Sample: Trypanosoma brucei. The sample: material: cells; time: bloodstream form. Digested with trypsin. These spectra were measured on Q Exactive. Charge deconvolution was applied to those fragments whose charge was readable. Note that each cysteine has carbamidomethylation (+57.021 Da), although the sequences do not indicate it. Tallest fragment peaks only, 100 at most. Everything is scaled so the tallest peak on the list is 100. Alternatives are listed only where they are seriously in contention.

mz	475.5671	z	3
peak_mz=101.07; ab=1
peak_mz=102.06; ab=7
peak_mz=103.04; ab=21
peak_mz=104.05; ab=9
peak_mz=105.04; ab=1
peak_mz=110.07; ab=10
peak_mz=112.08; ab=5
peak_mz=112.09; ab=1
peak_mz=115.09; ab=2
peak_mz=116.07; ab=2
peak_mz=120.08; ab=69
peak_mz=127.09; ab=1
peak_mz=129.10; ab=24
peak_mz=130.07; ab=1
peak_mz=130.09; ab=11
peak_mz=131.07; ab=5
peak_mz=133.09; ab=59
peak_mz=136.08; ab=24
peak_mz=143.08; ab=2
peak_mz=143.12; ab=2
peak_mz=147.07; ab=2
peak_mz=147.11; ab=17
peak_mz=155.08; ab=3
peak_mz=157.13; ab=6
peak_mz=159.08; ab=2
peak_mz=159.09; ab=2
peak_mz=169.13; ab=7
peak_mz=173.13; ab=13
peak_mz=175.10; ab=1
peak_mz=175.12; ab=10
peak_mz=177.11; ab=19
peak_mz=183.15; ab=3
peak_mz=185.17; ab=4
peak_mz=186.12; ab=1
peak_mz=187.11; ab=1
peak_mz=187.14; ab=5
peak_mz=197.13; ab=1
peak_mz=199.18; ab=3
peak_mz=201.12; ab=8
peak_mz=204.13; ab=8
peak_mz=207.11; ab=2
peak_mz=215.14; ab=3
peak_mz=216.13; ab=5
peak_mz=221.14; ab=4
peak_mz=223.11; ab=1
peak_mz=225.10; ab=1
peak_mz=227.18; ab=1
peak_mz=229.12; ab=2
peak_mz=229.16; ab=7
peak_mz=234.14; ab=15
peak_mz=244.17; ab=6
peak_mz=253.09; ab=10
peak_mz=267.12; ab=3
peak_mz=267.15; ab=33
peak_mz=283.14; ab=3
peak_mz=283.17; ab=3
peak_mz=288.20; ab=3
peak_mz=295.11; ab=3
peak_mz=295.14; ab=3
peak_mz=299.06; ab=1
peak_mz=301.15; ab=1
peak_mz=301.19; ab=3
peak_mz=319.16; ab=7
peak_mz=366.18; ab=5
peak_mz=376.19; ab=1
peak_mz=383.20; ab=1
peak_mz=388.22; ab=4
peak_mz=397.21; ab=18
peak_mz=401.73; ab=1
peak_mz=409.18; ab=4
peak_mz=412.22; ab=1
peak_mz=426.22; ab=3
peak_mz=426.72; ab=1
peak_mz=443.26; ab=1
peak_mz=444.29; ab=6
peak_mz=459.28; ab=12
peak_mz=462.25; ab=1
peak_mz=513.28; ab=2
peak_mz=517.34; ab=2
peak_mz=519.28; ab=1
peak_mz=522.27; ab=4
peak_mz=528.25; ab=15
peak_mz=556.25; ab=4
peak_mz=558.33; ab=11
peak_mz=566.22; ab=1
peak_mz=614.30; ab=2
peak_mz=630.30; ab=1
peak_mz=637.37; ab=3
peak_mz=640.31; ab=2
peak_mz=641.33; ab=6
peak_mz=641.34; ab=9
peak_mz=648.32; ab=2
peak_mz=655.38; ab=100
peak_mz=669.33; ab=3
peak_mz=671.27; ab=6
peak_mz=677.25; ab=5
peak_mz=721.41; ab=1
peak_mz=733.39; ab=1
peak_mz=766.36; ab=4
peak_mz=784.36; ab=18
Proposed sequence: IDHK(+27.99)FDLMYSK (confidence 0.85)
Chemical formula: C65H97N15O19S
Monoisotopic mass: 1423.6806 Da
Precursor mass error: -0.8 ppm
Matched intensity: 37%
Cleavages seen: 9 of 10
Protein's organism: Trypanosoma brucei
Neutral mass: 1423.679 Da
Stretches of unproven order: I1-D2
Marked peaks: imm. F at 120.08 | y(1)-H2O at 129.10 | imm. Y at 136.08 | y(3) at 397.21 | b(6) at 784.36 | y(1) at 147.11 | y(2) at 234.14 | y(4) at 528.25 | y(1)-NH3 at 130.09 | imm. H at 110.07 | a(5) at 641.34 | imm. M at 104.05 | a(2) at 201.12 | y(5) at 641.33 | b(3) at 366.18 | y(2)-H2O at 216.13 | b(4) at 522.27 | internal DHK(+27.99) at 409.18 | internal DHK(+27.99)F at 556.25 | b(5) at 669.33 | b(2) at 229.12 | internal FDL at 376.19